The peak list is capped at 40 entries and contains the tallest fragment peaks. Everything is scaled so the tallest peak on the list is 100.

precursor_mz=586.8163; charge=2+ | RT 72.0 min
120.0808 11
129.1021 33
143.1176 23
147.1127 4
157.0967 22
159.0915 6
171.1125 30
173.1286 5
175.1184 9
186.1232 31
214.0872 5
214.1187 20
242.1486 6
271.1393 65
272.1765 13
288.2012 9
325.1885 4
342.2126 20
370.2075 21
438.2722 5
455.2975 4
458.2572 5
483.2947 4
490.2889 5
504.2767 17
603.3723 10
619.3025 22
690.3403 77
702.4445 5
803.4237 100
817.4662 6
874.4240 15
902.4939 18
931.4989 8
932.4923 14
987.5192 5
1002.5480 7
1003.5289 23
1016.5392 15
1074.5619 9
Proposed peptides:
- GVNVLADSEIR (99%)
Modifications: none | Chemical formula: C49H85N15O18 | Calculated monoisotopic mass: 1171.6197 Da | Precursor error: -1.4 ppm
Peaks accounted for: 803.4237: y7, 690.3403: y6, 271.1393: b3, 129.1021: a2, 186.1232: internal-VN-CO, 619.3025: y5, 157.0967: b2, 370.2075: b4, 214.1187: internal-VN, 342.2126: a4, 902.4939: y8, 504.2767: y4, 1016.5392: y9, 288.2012: y2, 175.1184: y1, 483.2947: b5, 455.2975: a5
Likely interfering peptide: VAANDVLTIEK/2 at m/z 586.83, with 147.1127: y1, 171.1125: b2, 242.1486: b3, 490.2889: y4, 603.3723: y5, 817.4662: y7, 1002.5480: y9

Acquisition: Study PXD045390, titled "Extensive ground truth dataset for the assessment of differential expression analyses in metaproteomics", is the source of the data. Enzyme: trypsin. Spectra from Orbitrap Exploris 480, fragmentation method HCD.